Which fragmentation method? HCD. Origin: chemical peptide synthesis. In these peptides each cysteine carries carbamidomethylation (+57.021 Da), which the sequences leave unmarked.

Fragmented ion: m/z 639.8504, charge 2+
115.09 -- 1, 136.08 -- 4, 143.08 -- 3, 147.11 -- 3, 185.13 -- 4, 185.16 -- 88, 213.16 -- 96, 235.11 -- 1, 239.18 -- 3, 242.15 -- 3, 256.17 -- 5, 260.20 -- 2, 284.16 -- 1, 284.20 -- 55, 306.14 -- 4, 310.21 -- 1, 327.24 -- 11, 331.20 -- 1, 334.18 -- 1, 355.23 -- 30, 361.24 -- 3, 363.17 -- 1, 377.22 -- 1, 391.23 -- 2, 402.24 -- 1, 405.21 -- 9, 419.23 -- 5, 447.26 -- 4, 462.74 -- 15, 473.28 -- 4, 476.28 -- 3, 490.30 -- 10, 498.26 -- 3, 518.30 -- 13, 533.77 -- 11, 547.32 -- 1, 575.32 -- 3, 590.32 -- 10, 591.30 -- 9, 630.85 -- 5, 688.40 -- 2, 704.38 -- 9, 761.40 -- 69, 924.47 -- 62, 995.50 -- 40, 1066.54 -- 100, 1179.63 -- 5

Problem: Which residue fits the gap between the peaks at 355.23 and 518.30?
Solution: The two peaks differ by 163.07; this matches tyrosine (Y), residue mass 163.06.

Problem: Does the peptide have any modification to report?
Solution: No, there is none to report.

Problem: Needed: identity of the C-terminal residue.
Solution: Lysine, K.

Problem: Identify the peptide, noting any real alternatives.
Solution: VLAAYGLDDTLK
Assignment confidence: 99%

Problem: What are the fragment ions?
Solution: AA-CO internal 115.09; Imm-Y 136.08; AA internal 143.08; y1 147.11; LA internal 185.13; a2 185.16; b2 213.16; AY internal 235.11; LAA internal 256.17; y2 260.20; b3 284.20; AAY internal 306.14; a4 327.24; YGL internal 334.18; b4 355.23; y3 361.24; AAYG internal 363.17; AYGL internal 405.21; LAAY internal 419.23; y8++ 462.74; y4 476.28; a5 490.30; y9++ 498.26; b5 518.30; y10++ 533.77; a6 547.32; b6 575.32; y11++ 590.32; y5 591.30; precursor-H2O++ 630.85; b7 688.40; y6 704.38; y7 761.40; y8 924.47; y9 995.50; y10 1066.54; y11 1179.63

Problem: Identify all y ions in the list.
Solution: y1, y2, y3, y4, y5, y6, y7, y8, y9, y10 and y11.